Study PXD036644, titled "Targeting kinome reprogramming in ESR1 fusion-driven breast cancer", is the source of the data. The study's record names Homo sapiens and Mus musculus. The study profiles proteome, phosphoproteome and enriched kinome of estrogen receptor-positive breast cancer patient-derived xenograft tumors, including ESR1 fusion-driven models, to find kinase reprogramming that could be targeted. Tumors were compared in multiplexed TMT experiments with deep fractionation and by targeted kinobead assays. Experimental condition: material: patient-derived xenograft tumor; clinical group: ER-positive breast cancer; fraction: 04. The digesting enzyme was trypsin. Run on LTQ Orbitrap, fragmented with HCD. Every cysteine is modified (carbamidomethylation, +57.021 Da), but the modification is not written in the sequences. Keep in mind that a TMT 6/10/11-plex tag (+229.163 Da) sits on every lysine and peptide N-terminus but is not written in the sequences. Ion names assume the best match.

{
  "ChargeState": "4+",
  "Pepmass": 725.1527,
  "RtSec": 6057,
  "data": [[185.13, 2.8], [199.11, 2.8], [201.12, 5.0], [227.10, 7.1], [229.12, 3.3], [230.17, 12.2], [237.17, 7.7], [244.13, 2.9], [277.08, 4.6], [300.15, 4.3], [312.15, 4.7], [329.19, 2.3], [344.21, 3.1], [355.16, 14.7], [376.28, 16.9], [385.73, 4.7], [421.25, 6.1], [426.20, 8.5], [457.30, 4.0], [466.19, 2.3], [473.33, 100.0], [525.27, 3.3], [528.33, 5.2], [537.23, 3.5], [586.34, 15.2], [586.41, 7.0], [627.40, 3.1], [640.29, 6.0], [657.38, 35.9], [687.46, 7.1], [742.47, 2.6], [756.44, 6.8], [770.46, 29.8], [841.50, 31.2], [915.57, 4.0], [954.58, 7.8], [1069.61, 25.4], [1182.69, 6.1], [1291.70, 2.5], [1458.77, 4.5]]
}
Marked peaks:
376.28  y1 +K
473.33  y2 +P
237.17  y2++
586.41  y3 +L
687.46  y4 +T
915.57  y6 +DL
344.21  b1 +N
457.30  b2 +L
586.34  b3 +E
657.38  b4 +A
770.46  b5 +L
841.50  b6 +A
954.58  b7 +L
1069.61  b8 +D
1182.69  b9 +L
1458.77  b11 +M[Oxidation]E
742.47  a5
185.13  int. AL
199.11  int. EP-CO
201.12  int. LD-CO
227.10  int. EP
229.12  int. LD
277.08  int. M[Oxidation]E
300.15  int. ALD
355.16  int. PEQ
426.20  int. PEQA
525.27  int. PEQAV
640.29  int. PEQAVD
230.17  intact tag
Best match: NLEALALDLM[Oxidation]EPEQAVDLTLPK
Match confidence: 99%
Formula: C123[13C]8H219N27[15N]2O41S
Calculated monoisotopic mass: 2896.5873 Da
Error: -1.9 ppm
Bond coverage: 15 of 21
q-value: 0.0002
Protein match: X-ray repair cross-complementing protein 6 (XRCC6, P12956)
Organism: Homo sapiens
Residues whose order the peaks leave open: M10-E11, P12-V16, D17-L18